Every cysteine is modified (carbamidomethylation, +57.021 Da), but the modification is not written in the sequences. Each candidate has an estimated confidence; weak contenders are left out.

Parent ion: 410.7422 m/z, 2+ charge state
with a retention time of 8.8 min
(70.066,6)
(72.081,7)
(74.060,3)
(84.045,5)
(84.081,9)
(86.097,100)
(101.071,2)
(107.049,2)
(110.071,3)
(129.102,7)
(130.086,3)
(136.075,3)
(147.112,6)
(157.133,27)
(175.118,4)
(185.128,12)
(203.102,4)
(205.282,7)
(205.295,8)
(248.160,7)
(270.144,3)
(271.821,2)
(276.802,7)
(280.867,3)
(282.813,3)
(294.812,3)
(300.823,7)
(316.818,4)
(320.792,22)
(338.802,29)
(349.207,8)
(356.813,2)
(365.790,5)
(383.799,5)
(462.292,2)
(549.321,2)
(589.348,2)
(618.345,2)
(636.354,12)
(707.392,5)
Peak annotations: 86.097: L/I immonium, 157.133: a2, 636.354: y6, 185.128: b2, 84.081: K-NH3 immonium, 349.207: y3, 129.102: y1-H2O, 248.160: y2, 147.112: y1, 707.392: y7, 203.102: int TT, 130.086: y1-NH3, 74.060: T immonium, 549.321: y5, 462.292: y4, 618.345: y6-H2O
Interpretation: LASSLTTK
Confidence: 99%
Molecular formula: C35H65N9O13
Error: -0.4 ppm
Bonds covered: 7 of 7
Protein match: Cytochrome b-c1 complex subunit 2, mitochondrial (Uqcrc2, Q9DB77)
Species: Mus musculus
Neutral mass: 819.470 Da
Order not fixed by the main ion series: none

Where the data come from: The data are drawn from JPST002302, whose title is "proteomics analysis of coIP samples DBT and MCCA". Species of origin: Mus musculus. Sample conditions: genotype: wild type; treatment: IgG control pull-down. Enzymatic digestion was performed using trypsin. Acquired on Q Exactive with HCD.